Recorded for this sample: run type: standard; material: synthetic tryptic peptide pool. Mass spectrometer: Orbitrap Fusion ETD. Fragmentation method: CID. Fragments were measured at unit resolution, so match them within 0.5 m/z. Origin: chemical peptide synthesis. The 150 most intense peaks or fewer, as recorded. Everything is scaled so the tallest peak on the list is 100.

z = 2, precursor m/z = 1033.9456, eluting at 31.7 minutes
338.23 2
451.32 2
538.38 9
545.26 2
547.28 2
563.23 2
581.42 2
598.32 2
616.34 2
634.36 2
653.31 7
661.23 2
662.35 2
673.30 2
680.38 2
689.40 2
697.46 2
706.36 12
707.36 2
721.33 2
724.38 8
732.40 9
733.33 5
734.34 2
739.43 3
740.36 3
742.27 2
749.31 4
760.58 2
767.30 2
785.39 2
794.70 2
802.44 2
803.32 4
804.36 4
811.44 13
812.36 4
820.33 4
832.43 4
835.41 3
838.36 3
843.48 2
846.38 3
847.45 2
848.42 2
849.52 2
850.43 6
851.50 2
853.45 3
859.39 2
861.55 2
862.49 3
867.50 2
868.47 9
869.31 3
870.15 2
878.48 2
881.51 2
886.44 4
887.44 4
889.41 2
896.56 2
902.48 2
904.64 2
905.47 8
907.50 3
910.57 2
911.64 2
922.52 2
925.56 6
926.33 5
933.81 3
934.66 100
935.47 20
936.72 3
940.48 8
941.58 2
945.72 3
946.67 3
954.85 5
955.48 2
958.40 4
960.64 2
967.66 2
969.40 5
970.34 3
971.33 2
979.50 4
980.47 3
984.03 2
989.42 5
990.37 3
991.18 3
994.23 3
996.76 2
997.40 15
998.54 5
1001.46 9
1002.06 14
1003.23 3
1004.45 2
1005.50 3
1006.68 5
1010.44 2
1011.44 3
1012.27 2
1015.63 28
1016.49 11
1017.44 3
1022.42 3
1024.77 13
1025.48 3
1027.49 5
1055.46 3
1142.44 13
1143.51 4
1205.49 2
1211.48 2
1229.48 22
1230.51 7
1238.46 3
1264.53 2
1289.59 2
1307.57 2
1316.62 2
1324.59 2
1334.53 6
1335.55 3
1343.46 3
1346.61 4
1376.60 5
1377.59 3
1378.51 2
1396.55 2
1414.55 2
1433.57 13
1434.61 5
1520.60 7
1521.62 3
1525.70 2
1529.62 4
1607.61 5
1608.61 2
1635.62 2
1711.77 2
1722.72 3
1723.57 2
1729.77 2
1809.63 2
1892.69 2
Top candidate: ASVSDSSGFSDSESADSLYR, confident, 99%
Elemental formula: C84H127N23O38 | Theoretical neutral mass: 2065.8712 Da | Share of listed intensity explained: 31% | Bonds covered: 16 of 19 | Observed mass: 2065.877 Da
Peaks accounted for: 1229.48 (y11) | 1142.44 (y10) | 811.44 (y7) | 1433.57 (y13) | 1024.77 (precursor-18^2) | 706.36 (y6-18) | 538.38 (y4) | 905.47 (y17^2) | 724.38 (y6) | 940.48 (y8) | 1520.60 (y14) | 653.31 (y5) | 1230.51 (y11+i) | 1434.61 (y13+i) | 1376.60 (y12) | 1607.61 (y15) | 1027.49 (y9) | 820.33 (b9-18) | 804.36 (y15^2) | 812.36 (y7+i) | 1143.51 (y10+i) | 1529.62 (b16) | 838.36 (b9) | 1521.62 (y14+i) | 1722.72 (y16) | 1377.59 (y12+i) | 1022.42 (b11-18) | 1238.46 (b13-18) | 1343.46 (b14) | 1010.44 (y9-17) | 1608.61 (y15+i) | 941.58 (y8+i) | 1892.69 (b19) | 1211.48 (y11-18) | 1414.55 (b15) | 338.23 (y2) | 673.30 (b8-18) | 1723.57 (y16+i)